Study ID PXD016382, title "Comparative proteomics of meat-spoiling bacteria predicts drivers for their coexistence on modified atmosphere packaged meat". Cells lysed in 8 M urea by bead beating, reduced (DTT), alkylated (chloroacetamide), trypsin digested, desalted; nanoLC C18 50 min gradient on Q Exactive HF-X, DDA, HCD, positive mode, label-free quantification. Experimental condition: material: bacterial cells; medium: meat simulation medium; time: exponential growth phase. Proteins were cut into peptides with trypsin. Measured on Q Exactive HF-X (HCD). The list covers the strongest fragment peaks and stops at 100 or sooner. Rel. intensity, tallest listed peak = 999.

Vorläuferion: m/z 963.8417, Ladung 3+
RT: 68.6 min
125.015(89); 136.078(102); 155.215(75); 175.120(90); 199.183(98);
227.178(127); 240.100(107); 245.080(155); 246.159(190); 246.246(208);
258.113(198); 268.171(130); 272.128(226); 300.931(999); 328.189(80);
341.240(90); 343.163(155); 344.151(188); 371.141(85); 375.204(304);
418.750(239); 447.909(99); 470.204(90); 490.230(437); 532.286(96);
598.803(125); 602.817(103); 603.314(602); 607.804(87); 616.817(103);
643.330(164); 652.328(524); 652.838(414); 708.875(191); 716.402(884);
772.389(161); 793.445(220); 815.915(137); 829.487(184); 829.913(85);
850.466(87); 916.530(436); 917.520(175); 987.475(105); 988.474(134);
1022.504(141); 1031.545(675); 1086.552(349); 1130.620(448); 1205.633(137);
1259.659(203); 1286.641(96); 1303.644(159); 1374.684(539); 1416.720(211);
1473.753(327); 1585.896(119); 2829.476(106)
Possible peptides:
#1 EQMVQRPLSYAIVDEVDSILIDEAR, 99%
Modified residues: none
Chemical formula: C125H205N33O43S
Theoretical neutral mass: 2888.4590 Da
Mass error: +15.3 ppm
Matched intensity: 66%
Bonds covered: 17 of 24
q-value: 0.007
From protein: Protein translocase subunit SecA (secA, A0A2R7ZY25)
Residues: 194-218
Taxon: Carnobacterium divergens
Order not shown by the fragments: E1-Q2, M3-R6, P7-Y10
Peak assignments: {"716.402": "y6", "1031.545": "y9", "603.314": "y5", "1374.684": "y12", "652.328": "b11²⁺", "1130.620": "y10", "490.230": "y4", "916.530": "y8", "1473.753": "y13", "375.204": "y3", "1416.720": "b12", "1259.659": "y11", "258.113": "b2", "708.875": "b12²⁺", "246.159": "y2", "344.151": "int(VDE)", "829.487": "y7", "643.330": "b11-H2O²⁺", "772.389": "b6", "1303.644": "b11", "245.080": "int(DE)", "1022.504": "b18-NH3²⁺", "815.915": "b14²⁺", "227.178": "int(IL)", "240.100": "b2-H2O", "987.475": "b17²⁺", "616.817": "b10²⁺", "136.078": "imm(Y)", "199.183": "int(IL-CO)", "1286.641": "b11-NH3", "175.120": "y1", "470.204": "b4-H2O", "607.804": "b10-H2O²⁺", "371.141": "b3-H2O", "328.189": "int(IVD)"}